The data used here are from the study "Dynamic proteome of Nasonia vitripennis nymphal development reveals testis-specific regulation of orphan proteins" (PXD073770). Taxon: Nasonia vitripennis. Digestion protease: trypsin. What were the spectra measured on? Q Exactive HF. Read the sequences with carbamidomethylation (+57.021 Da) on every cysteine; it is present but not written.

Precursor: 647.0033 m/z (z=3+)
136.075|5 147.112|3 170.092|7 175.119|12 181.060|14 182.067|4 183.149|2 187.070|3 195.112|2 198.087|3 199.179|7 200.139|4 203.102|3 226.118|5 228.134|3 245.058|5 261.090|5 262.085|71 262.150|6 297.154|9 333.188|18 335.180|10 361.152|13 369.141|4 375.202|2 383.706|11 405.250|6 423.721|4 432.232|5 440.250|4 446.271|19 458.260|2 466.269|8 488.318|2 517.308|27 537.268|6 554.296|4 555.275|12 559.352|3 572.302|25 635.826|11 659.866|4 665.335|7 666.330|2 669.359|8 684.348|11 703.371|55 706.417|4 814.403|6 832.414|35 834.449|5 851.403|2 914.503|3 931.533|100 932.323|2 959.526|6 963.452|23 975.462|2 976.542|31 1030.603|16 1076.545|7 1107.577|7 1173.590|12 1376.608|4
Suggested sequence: DKLTNPPPLMEGEALASR
Reliability: 0.99
Modifications: none
Elemental formula: C83H139N23O28S
Calculated monoisotopic mass: 1937.9881 Da
Matched intensity: 55%
Bonds covered: 13 of 17
Precursor neutral mass: 1937.988 Da
Residues whose order the peaks leave open: D1-T4, G12-E13
Peaks accounted for:
136.075|5(?) 147.112|3(?) 170.092|7(?) 175.119|12(y1) 181.060|14(?) 182.067|4(?) 183.149|2(?) 187.070|3(internal EG) 195.112|2(internal PP) 198.087|3(?) 199.179|7(?) 200.139|4(?) 203.102|3(?) 226.118|5(b2-H2O) 228.134|3(?) 245.058|5(?) 261.090|5(internal ME) 262.085|71(?) 262.150|6(y2) 297.154|9(?) 333.188|18(y3) 335.180|10(b6 2+) 361.152|13(?) 369.141|4(?) 375.202|2(?) 383.706|11(b7 2+) 405.250|6(internal PPPL) 423.721|4(b8-NH3 2+) 432.232|5(b8 2+) 440.250|4(b4-H2O) 446.271|19(y4) 458.260|2(b4) 466.269|8(?) 488.318|2(?) 517.308|27(y5) 537.268|6(?) 554.296|4(b10 2+) 555.275|12(b5-NH3) 559.352|3(?) 572.302|25(b5) 635.826|11(y12 2+) 659.866|4(?) 665.335|7(internal PPPLME) 666.330|2(?) 669.359|8(b6) 684.348|11(y13 2+) 703.371|55(y7) 706.417|4(?) 814.403|6(y8-H2O) 832.414|35(y8) 834.449|5(?) 851.403|2(?) 914.503|3(?) 931.533|100(?) 932.323|2(?) 959.526|6(b9-NH3) 963.452|23(y9) 975.462|2(?) 976.542|31(b9) 1030.603|16(?) 1076.545|7(y10) 1107.577|7(b10) 1173.590|12(y11) 1376.608|4(?)
Apparently also in the isolation window: NM[+15.9949]VPQFATVIR (2+, m/z 646.34): 262.085 [b2], 361.152 [b3], 488.318 [y4], 559.352 [y5], 931.533 [y8], 1030.603 [y9]